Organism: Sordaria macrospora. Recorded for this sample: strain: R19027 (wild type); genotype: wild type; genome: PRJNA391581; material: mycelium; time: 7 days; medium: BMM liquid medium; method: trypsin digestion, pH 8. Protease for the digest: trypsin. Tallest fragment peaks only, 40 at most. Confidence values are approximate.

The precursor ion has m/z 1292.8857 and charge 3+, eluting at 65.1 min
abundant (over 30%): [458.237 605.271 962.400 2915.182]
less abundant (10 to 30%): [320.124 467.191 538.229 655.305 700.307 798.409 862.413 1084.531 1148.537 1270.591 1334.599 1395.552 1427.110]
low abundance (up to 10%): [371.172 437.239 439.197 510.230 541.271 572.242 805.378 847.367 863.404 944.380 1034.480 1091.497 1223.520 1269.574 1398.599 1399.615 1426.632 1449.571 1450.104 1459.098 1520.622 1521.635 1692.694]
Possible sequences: {"SPWSNQFDPPLEGGNQGGSGGDGDGEGEGGATGSIM[Oxidation]PGER": "90%"}
Mods: oxidation on M36; Chemical formula: C158H234N48O65S; Order taken from the database: S1-W3, S4-N5, P9-L11, E12-D22, G23-E26, G27-E28, A31-T32, S34-I35, P37-R40
Fragment assignments:
458.24 y(4)
2915.18 y(32)
962.40 b(8)
605.27 y(5)
1148.54 y(12)
1334.60 y(14)
862.41 y(8)
1270.59 y(14)-CH4SO
700.31 b(6)
1084.53 y(12)-CH4SO
798.41 y(8)-CH4SO
371.17 b(3)
1692.69 y(18)
541.27 y(5)-CH4SO
572.24 b(5)
437.24 PPLE internal
847.37 b(7)
1091.50 y(11)
944.38 b(8)-H2O
805.38 y(7)
1034.48 y(10)
1269.57 b(11)